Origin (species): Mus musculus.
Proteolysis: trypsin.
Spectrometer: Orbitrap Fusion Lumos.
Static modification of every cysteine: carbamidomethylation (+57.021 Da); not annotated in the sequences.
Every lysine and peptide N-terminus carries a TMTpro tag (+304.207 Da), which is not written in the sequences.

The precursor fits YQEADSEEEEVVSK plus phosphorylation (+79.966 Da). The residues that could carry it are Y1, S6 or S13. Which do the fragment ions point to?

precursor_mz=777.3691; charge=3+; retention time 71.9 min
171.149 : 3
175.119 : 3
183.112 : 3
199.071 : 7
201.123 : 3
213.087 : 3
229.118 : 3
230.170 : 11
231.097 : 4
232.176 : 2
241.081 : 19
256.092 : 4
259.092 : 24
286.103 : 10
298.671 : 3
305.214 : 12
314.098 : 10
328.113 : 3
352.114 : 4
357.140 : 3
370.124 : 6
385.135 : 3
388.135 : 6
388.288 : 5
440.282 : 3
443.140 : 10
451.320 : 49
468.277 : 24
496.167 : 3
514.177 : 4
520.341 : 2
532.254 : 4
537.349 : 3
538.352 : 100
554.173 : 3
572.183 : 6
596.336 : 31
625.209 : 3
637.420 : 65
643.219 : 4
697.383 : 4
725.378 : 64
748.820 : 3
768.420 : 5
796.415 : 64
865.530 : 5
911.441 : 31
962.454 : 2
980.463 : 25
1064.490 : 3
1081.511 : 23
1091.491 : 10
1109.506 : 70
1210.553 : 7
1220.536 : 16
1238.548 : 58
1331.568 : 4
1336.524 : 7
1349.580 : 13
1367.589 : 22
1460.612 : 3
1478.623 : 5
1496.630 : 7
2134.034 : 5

b3 at 725.378, b4 at 796.415 and b5 at 911.441 can be explained by S6 but not by Y1. Ion(s) y2 at 538.352, y3 at 637.420 and b8 at 1336.524: match for S6, no match for S13. The site is S6, and the peptide is written YQEADS(ph)EEEEVVSK.

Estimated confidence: 99%
What each peak is:
201.123	EV-28 internal
229.118	EV internal
231.097	EE-28 internal
241.081	EE-18 internal
259.092	EE internal
305.214	intact tag
370.124	EEE-18 internal
388.135	EEE internal
440.282	a1
451.320	y1
468.277	b1
520.341	y2-18
538.352	y2
596.336	b2
637.420	y3
697.383	a3
725.378	b3
768.420	a4
796.415	b4
865.530	y5
911.441	b5
980.463	b6-98
1109.506	b7-98
1238.548	b8-98
1336.524	b8
1367.589	b9-98
1496.630	b10-98